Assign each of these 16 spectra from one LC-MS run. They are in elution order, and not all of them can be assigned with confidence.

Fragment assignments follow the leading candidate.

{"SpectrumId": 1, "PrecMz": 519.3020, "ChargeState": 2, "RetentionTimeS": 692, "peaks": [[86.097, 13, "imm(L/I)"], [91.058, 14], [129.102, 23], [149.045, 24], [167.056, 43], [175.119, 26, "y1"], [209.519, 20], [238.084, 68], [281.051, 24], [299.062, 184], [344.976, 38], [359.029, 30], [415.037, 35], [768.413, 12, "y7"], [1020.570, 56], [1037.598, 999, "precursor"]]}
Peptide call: IRNGHIATR (probable)

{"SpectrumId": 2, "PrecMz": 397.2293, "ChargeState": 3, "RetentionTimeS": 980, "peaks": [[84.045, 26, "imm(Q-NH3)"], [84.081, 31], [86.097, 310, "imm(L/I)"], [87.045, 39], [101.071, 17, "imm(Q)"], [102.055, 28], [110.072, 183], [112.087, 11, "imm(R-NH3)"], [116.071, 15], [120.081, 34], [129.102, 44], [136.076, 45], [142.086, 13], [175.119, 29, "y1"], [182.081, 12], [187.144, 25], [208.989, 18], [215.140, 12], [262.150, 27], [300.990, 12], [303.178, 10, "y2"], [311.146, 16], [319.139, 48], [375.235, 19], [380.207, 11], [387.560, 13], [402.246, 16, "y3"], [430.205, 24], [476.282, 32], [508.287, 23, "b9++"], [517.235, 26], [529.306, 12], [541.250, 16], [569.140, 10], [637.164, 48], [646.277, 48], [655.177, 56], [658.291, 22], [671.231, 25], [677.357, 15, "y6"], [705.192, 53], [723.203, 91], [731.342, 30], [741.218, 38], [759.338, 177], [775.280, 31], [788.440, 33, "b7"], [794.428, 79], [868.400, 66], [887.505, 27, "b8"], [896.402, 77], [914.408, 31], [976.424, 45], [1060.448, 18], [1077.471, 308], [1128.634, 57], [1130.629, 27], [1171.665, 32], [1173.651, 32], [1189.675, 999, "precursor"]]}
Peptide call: RRSISSTVQR (probable)
Probably mixed in: ARSDSEATISR, 3+, precursor 398.20. Ions: 262.15 is y2, 375.24 is y3, 430.21 is b4, 476.28 is y4, 517.24 is b5, 646.28 is b6

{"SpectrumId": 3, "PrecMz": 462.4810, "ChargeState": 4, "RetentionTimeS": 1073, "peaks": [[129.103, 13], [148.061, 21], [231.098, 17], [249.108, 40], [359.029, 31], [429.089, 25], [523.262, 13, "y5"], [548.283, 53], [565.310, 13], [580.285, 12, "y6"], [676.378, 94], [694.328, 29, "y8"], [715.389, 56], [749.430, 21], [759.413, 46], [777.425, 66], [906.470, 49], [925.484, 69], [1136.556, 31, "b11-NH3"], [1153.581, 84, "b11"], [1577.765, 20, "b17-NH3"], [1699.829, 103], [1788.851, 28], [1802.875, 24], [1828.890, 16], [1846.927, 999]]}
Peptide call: RREATPRGGGDGGGGGRSF (uncertain)

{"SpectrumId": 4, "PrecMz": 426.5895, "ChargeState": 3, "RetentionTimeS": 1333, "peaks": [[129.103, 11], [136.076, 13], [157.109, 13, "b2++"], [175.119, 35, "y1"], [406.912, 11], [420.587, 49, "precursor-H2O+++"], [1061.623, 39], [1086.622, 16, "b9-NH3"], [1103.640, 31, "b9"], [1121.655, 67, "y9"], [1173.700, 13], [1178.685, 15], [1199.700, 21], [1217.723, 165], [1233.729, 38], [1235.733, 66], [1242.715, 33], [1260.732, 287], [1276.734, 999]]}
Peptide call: RRFTTSVVRR (probable)

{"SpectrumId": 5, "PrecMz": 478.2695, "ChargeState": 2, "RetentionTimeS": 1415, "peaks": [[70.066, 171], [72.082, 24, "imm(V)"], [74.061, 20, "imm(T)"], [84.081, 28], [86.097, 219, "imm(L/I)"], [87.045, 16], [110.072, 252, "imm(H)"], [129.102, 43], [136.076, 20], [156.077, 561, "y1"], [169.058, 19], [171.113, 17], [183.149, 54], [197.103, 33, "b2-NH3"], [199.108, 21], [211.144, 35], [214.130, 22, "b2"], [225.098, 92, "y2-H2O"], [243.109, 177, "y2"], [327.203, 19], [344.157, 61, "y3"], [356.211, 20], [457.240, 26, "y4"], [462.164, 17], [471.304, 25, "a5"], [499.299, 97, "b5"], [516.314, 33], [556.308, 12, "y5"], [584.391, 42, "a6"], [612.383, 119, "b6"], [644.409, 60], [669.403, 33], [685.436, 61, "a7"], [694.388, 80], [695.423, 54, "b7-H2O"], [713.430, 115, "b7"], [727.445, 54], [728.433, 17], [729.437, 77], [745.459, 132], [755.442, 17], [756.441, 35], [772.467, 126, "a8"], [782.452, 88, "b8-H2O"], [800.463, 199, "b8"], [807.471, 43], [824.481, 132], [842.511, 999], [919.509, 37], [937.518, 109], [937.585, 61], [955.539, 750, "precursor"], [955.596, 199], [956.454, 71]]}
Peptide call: GRSVVLTSH (secure)

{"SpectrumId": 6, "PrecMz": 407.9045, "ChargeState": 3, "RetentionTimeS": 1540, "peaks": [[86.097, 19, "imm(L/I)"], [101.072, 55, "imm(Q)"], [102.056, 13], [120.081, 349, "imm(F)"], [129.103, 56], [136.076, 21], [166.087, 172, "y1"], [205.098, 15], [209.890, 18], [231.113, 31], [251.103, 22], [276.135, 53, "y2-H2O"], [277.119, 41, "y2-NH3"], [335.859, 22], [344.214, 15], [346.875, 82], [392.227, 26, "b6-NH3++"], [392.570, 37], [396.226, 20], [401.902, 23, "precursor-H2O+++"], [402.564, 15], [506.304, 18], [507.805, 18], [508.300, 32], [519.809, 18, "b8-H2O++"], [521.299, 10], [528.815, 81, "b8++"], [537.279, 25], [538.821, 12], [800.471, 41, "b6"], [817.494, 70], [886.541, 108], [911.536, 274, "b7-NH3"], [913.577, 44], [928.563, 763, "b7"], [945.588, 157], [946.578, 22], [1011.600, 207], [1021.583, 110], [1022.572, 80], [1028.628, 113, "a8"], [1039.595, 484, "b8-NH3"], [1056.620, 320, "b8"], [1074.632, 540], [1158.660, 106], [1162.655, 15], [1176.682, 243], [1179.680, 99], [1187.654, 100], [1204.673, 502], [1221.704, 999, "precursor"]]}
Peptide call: RRRMISKQF (probable)

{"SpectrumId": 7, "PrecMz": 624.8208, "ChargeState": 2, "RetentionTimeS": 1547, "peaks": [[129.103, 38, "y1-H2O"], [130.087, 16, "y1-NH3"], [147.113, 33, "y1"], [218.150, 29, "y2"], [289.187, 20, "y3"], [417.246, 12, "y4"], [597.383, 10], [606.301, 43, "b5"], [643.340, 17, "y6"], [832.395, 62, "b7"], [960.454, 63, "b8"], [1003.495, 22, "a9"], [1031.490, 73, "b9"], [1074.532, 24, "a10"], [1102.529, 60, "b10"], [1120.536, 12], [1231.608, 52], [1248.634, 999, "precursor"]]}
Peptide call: NRFSTPEQAAK (secure)

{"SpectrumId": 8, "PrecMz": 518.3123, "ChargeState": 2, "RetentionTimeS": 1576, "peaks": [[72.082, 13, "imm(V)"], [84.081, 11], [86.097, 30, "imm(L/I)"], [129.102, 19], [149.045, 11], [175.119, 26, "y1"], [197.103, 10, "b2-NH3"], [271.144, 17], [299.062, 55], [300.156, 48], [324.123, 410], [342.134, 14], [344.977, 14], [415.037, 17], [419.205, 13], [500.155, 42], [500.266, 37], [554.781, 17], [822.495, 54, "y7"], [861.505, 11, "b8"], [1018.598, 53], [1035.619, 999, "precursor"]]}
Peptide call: GRHVQGILR (probable)

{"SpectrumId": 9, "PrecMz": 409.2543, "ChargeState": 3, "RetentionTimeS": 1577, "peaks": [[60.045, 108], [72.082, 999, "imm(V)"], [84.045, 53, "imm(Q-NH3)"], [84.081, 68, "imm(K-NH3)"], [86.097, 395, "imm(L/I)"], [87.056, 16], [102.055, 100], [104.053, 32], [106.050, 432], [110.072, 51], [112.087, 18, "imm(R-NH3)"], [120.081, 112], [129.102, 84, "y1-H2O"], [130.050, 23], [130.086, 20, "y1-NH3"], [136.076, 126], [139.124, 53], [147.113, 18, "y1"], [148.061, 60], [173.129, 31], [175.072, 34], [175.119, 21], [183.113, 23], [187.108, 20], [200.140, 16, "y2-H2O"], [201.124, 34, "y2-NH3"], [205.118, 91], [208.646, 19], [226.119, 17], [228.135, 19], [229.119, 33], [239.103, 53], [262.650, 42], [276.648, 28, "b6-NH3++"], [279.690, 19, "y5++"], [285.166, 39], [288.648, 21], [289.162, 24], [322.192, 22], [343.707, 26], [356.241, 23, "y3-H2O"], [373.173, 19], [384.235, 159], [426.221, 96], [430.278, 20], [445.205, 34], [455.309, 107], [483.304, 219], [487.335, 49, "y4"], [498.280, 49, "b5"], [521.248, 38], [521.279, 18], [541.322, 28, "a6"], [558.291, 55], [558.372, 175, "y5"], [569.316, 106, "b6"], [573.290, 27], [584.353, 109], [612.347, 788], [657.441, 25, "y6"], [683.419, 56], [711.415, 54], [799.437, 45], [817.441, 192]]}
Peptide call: GRVGQAVALRAK (probable)

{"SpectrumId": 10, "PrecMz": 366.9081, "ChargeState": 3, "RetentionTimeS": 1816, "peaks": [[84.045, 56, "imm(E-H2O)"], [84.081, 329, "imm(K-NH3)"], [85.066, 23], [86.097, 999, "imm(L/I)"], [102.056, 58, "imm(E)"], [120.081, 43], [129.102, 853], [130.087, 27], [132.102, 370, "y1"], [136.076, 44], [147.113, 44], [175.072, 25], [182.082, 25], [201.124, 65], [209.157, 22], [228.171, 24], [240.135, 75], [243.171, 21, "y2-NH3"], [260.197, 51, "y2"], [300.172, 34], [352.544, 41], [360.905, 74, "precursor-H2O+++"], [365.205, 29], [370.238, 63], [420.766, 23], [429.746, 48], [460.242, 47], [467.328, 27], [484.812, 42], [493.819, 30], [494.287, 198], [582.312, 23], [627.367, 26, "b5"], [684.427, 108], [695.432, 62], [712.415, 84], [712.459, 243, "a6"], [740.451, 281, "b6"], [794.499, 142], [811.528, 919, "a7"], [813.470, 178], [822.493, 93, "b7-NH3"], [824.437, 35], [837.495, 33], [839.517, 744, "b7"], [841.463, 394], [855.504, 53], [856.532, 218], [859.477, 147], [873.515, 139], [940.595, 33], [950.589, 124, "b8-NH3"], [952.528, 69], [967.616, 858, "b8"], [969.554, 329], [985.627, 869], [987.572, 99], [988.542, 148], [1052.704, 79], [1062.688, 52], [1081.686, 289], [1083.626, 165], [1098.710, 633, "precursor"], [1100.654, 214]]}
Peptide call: RRKEGIVKL (secure)

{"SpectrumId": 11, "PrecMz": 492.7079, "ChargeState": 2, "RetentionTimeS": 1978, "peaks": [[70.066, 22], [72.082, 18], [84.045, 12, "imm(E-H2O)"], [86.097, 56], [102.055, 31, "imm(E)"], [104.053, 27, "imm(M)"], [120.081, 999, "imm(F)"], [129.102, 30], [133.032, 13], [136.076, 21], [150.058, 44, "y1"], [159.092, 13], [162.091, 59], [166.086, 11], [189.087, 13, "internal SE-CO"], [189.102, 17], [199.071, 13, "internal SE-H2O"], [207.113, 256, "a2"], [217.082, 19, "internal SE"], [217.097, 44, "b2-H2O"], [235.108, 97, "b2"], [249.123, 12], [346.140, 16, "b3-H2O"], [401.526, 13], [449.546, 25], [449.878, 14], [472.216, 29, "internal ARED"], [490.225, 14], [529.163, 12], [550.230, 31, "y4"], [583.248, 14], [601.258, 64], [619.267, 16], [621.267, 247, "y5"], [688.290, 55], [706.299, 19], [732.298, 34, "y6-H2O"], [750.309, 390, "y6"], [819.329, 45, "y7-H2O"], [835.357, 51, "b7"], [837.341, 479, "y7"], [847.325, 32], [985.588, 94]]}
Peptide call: FSEAREDM (secure)

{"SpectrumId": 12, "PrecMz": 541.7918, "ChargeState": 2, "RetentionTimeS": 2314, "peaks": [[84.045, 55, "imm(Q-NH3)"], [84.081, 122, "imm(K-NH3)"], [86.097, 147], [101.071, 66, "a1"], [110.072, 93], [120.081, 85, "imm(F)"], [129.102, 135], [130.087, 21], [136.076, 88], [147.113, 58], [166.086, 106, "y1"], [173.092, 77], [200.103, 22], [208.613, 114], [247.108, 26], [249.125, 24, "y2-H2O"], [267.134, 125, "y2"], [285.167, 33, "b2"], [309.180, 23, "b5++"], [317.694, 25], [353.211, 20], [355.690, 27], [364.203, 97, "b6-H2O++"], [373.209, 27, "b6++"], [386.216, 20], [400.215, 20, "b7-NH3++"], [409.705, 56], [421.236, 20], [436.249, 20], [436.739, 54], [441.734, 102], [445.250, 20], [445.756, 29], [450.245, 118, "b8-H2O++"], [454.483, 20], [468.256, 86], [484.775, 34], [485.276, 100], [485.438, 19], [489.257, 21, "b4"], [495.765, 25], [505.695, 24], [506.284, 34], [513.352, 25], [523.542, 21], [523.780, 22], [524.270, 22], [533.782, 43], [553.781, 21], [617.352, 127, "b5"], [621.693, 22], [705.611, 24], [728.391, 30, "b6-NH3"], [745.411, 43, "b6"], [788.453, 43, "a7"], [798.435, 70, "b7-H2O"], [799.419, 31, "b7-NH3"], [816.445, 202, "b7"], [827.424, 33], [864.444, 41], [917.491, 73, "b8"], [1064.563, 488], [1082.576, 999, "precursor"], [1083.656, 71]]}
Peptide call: QRFGKQATF (secure)

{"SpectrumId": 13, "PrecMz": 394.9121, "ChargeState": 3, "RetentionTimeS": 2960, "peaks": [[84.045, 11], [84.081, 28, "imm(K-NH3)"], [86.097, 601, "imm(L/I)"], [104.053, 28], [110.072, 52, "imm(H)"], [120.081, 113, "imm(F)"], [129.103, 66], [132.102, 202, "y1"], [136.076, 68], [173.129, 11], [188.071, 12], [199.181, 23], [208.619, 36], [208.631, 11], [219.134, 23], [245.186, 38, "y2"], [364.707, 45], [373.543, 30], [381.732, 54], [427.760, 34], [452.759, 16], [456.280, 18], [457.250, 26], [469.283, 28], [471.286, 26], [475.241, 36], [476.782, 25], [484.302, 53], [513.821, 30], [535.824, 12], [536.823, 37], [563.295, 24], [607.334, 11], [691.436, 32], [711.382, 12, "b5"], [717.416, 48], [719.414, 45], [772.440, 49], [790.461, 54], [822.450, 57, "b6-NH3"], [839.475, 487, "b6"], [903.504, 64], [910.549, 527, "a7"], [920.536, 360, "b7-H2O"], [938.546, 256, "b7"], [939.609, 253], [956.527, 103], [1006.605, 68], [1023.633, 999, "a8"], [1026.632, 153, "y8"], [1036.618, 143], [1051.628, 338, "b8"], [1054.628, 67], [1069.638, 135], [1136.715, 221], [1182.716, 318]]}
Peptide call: RRNHFKVLI (secure)

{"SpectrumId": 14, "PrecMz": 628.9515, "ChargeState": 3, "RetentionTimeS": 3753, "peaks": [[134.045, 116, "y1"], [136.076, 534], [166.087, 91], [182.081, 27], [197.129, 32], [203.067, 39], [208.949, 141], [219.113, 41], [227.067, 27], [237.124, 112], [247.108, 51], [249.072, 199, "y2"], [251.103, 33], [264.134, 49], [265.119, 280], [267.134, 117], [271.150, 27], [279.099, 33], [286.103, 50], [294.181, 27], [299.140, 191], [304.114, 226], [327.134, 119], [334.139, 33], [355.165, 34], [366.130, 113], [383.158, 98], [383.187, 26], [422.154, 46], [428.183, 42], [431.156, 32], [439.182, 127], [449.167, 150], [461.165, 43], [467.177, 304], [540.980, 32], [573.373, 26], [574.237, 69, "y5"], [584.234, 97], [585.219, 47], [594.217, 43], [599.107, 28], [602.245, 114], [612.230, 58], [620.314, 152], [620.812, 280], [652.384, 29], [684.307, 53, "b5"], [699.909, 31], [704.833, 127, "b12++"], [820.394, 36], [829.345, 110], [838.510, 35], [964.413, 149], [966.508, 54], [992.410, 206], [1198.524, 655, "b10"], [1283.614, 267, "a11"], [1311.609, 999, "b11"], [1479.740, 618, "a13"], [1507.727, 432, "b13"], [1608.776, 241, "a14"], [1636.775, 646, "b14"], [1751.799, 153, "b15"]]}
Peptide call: REPWDGRDGELPVEDD (probable)

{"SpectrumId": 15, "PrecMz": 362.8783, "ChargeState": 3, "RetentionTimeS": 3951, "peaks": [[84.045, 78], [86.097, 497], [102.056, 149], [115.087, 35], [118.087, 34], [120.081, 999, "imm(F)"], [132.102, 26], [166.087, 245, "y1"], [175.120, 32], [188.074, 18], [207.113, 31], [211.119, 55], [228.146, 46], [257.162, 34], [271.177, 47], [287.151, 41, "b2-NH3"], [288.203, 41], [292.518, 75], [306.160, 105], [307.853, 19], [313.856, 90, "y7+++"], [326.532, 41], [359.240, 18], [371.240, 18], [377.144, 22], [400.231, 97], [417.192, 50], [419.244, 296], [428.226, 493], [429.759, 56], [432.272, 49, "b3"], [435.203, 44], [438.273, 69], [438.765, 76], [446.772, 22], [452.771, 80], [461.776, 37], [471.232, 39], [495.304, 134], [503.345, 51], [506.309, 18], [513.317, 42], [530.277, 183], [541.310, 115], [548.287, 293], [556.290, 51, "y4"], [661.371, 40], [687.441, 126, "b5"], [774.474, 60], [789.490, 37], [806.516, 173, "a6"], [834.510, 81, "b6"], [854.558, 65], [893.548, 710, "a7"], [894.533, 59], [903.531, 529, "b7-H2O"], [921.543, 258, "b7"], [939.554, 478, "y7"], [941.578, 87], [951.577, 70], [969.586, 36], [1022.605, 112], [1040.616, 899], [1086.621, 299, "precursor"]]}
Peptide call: FRKVRFSF (secure)
Probably mixed in: ARAELEMRL, 3+, precursor 363.53. Ions: 132.10 is y1, 228.15 is b2, 288.20 is y2, 419.24 is y3, 428.23 is b4, 541.31 is b5, 548.29 is y4, 661.37 is y5

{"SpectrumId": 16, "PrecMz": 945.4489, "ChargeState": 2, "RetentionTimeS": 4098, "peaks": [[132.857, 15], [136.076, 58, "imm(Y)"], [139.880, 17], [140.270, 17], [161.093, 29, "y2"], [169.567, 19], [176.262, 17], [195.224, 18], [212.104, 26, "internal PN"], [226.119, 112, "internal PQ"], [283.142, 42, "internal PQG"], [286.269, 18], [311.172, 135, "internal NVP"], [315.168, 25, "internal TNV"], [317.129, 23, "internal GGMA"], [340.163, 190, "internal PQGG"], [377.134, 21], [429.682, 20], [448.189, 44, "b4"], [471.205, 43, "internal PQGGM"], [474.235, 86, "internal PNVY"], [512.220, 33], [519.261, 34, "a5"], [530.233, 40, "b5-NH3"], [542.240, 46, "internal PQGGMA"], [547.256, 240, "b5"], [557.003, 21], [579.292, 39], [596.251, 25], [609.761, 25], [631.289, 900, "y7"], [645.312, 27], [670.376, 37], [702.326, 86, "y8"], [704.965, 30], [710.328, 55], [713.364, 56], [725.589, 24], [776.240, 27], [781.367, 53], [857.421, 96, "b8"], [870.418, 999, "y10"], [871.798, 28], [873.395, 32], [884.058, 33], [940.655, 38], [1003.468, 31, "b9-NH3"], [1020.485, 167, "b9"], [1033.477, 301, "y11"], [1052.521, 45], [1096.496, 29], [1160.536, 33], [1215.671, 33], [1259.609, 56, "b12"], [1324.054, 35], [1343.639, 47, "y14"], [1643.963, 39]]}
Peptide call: MTTNVPNVYPAAPQGGMAA (probable)

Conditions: Sample from Homo sapiens. Proteogenomic study of the MHC class I immunopeptidome of primary non-small cell lung cancer tumors, using sample-specific RNA-seq databases to identify MHC I-associated peptides and classify them as mutated or unmutated tumor antigens. All runs are tumor samples from individual patients, some injected twice, with no treatment or control groups. The sample: material: lung tumor tissue; clinical group: non-small cell lung carcinoma; extract: MHC class I immunoprecipitation (W6/32), eluted peptides. The spectra come from peptides that were not subjected to protease digestion. Recorded on orbitrap.